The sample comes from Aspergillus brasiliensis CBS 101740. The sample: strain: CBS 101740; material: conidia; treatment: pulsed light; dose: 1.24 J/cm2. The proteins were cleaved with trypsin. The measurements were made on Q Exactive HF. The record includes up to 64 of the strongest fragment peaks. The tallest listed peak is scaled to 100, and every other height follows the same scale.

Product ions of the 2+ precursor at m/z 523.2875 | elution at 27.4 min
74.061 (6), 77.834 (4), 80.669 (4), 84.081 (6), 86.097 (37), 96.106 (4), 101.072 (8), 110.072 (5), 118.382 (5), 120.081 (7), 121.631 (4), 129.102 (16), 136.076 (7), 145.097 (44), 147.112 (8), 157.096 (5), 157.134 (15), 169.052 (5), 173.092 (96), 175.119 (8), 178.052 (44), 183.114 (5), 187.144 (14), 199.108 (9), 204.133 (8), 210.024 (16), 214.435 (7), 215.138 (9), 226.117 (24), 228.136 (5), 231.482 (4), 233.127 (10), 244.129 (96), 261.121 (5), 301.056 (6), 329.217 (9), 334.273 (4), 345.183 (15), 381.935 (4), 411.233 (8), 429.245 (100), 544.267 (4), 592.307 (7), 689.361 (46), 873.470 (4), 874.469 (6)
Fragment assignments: y1 = 147.112 | y2 = 204.133 | y4 = 429.245 | y5 = 592.307 | y6 = 689.361 | y6++ = 345.183 | y8 = 873.470 | b2 = 173.092 | b3 = 244.129 | y1-H2O = 129.102 | y4-H2O = 411.233 | b3-H2O = 226.117 | a1 = 74.061 | a2 = 145.097 | internal PY-CO = 233.127 | internal PY = 261.121 | Imm-K-NH3 = 84.081 | Imm-L/I = 86.097 | Imm-Q = 101.072 | Imm-Y = 136.076
Best candidate: TAALPYPQGK (very high, 99%)
Modifications: none; Error: +0.0 ppm; Backbone bonds with an ion: 7 of 9; Protein match: 60S ribosomal protein L7A (ASPBRDRAFT_73682, A0A1L9UNP3); Organism: Aspergillus brasiliensis